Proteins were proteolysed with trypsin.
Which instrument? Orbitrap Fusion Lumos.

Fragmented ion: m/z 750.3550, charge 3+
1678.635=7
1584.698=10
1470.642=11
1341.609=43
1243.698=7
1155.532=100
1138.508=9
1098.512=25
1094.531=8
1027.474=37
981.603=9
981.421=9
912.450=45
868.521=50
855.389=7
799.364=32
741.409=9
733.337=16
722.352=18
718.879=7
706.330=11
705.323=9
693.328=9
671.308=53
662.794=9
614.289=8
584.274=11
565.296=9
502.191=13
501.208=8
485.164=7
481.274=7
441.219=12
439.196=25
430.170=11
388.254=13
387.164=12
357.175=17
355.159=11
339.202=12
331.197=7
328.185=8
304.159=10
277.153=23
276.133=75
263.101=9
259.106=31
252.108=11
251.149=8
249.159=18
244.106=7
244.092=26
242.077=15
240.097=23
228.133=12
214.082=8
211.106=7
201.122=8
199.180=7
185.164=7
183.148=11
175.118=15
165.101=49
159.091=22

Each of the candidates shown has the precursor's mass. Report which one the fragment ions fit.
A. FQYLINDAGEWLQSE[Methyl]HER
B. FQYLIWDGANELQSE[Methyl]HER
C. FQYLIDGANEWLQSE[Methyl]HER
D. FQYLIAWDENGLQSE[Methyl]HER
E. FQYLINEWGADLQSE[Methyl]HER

The answer is E. In terms of matched b and y ions, the counts are 13 for A, 12 for B, 13 for C, 10 for D and 16 for E.

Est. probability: 0.90
Peak annotations: 175.118 (y(1)), 304.159 (y(2)), 441.219 (y(3)), 584.274 (y(4)), 671.308 (y(5)), 799.364 (y(6)), 912.450 (y(7)), 1027.474 (y(8)), 1098.512 (y(9)), 1155.532 (y(10)), 1341.609 (y(11)), 1470.642 (y(12)), 1584.698 (y(13)), 276.133 (b(2)), 439.196 (b(3)), 1094.531 (b(8)), 1138.508 (y(10)-NH3), 662.794 (y(11)-NH3^2), 259.106 (b(2)-NH3), 228.133 (int. IN), 244.092 (int. NE), 244.106 (int. WG), 249.159 (int. YL-CO), 277.153 (int. YL), 357.175 (int. INE), 430.170 (int. NEW), 159.091 (immonium W)